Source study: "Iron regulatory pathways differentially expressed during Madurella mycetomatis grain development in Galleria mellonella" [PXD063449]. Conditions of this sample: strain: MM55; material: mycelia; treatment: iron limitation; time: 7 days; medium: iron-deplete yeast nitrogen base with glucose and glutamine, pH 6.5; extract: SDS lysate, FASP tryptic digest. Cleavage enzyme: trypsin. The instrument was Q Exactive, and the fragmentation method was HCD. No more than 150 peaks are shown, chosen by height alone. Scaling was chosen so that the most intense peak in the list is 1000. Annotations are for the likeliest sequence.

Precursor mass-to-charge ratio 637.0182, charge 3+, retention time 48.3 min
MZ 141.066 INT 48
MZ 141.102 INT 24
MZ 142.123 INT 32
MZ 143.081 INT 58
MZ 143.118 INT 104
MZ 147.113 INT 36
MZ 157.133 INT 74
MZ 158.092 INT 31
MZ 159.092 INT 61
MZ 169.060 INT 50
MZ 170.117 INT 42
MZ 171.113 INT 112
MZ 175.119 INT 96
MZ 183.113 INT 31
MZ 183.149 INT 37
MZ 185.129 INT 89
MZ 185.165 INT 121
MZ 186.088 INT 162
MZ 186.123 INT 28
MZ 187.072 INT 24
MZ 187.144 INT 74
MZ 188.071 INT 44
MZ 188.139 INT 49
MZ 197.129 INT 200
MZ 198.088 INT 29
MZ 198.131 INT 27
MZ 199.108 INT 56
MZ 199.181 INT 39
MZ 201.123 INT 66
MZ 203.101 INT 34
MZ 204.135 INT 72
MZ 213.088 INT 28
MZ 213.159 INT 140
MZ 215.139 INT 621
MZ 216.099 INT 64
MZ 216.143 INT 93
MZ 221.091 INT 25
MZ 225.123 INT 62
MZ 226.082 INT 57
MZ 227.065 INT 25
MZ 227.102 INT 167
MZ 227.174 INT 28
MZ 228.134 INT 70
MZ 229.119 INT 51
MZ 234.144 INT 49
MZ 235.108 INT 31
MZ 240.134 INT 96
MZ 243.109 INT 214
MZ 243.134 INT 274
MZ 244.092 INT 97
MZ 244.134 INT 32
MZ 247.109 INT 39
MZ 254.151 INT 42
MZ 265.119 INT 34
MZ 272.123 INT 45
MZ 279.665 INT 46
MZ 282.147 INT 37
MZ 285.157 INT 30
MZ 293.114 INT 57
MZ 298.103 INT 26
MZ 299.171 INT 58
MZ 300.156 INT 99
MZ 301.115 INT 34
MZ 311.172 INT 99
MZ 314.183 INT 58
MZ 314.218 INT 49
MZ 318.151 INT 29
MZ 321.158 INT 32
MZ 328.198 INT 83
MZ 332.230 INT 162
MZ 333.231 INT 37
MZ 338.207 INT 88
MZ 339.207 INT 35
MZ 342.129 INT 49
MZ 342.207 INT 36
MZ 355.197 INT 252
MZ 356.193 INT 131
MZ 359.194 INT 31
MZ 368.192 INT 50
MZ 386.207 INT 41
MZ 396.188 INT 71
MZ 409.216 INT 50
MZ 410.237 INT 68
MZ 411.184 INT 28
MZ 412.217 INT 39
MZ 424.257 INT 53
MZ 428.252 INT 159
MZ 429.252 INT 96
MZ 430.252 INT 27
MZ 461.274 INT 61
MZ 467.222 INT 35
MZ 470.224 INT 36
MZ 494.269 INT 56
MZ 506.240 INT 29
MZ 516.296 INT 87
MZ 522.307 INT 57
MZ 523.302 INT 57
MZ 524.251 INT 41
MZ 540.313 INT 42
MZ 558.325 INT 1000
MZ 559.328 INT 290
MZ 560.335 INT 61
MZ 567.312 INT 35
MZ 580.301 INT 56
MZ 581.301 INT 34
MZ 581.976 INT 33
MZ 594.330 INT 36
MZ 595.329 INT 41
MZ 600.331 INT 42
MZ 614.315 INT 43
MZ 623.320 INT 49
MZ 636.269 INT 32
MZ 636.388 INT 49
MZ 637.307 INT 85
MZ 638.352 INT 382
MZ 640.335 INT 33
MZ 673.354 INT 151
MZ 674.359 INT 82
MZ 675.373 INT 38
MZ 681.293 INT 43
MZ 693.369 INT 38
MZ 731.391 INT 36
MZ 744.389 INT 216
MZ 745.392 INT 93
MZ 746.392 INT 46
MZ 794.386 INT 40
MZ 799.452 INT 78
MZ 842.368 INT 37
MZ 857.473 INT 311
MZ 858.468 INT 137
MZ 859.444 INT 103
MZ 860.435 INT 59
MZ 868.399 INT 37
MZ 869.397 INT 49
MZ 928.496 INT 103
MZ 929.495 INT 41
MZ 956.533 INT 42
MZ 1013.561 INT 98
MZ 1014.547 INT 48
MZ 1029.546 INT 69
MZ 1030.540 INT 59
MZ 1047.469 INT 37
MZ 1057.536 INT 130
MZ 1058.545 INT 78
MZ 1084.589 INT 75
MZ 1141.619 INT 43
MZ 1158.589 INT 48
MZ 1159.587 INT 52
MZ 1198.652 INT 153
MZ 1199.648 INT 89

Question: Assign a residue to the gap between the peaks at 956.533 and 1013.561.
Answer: The step is 57.028; glycine (G) has residue mass 57.021 and matches it.

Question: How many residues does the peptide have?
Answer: It contains 20 residues.

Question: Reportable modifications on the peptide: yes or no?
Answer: Modifications to report: none.

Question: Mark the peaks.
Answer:
m/z 147.113: y1 +K
m/z 204.135: y2 +G
m/z 332.230: y3 +K
m/z 461.274: y4 +E
m/z 558.325: y5 +P
m/z 279.665: y5++
m/z 673.354: y6 +D
m/z 744.389: y7 +A
m/z 857.473: y8 +L
m/z 956.533: y9 +V
m/z 1013.561: y10 +G
m/z 1084.589: y11 +A
m/z 1141.619: y12 +G
m/z 1198.652: y13 +G
m/z 243.134: b2 +EL
m/z 186.123: y2-H2O
m/z 314.218: y3-H2O
m/z 540.313: y5-H2O
m/z 225.123: b2-H2O
m/z 338.207: b3-H2O
m/z 580.301: b6-H2O
m/z 215.139: a2
m/z 186.088: int(GGA)
m/z 228.134: int(GLG)
m/z 243.109: int(GQG)
m/z 285.157: int(GLGG)
m/z 299.171: int(LGQ)
m/z 300.156: int(LAD)
m/z 342.129: int(DPE)
m/z 355.197: int(PEK)
m/z 356.193: int(LGQG)
m/z 412.217: int(PEKG)
m/z 470.224: int(DPEK)
m/z 216.143: a2 isotope
m/z 333.231: y3 isotope
m/z 559.328: y5 isotope
m/z 560.335: y5 2nd isotope
m/z 581.301: b6-H2O isotope
m/z 674.359: y6 isotope
m/z 745.392: y7 isotope
m/z 746.392: y7 2nd isotope
m/z 1199.648: y13 isotope

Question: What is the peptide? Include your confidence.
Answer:
1. ELLGQGLGGAGVLADPEKGK 99%